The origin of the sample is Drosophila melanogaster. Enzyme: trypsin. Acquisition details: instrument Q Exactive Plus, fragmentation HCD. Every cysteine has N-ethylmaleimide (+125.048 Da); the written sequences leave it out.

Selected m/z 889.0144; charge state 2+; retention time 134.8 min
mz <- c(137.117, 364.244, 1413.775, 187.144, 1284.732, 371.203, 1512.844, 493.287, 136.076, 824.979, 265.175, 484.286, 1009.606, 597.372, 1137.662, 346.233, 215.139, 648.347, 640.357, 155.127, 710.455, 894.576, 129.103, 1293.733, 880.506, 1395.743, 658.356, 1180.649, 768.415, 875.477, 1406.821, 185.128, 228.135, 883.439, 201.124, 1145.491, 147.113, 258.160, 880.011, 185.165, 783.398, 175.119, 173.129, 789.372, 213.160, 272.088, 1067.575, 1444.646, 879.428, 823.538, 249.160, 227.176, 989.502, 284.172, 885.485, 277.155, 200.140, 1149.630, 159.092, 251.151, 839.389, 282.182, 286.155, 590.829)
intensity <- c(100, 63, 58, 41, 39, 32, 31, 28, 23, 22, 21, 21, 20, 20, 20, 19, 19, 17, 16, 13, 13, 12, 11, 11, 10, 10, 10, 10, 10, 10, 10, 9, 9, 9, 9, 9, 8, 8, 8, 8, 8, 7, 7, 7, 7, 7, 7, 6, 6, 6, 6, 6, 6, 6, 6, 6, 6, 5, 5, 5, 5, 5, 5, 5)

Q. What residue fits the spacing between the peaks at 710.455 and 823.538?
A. Observed difference: 113.083. Matching residue: leucine or isoleucine (L/I). Residue mass: 113.084.

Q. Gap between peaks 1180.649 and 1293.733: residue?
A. The step is 113.084; leucine or isoleucine (L/I) has residue mass 113.084 and matches it.

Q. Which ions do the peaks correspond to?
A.
* 155.13 = y(1) +K(+8.01)
* 284.17 = y(2) +E
* 371.20 = y(3) +S
* 484.29 = y(4) +L
* 597.37 = y(5) +L
* 710.46 = y(6) +L
* 823.54 = y(7) +L
* 894.58 = y(8) +A
* 1009.61 = y(9) +D
* 1137.66 = y(10) +Q
* 1284.73 = y(11) +F
* 1413.78 = y(12) +E
* 1512.84 = y(13) +V
* 824.98 = y(14)^2+ +K(+8.01)
* 265.18 = b(3) +GAK(+8.01)
* 364.24 = b(4) +V
* 493.29 = b(5) +E
* 640.36 = b(6) +F
* 768.42 = b(7) +Q
* 883.44 = b(8) +D
* 1180.65 = b(11) +ALL
* 590.83 = b(11)^2+
* 1293.73 = b(12) +L
* 1406.82 = b(13) +L
* 137.12 = y(1)-18
* 346.23 = b(4)-18
* 880.01 = prec-18^2+
* 173.13 = int LS-28
* 185.13 = int AL
* 201.12 = int LS
* 227.18 = int LL
* 880.51 = prec-18^2+ iso1

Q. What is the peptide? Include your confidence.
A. GAK(+8.01)VEFQDALLLLSEK(+8.01)
Confidence: 99%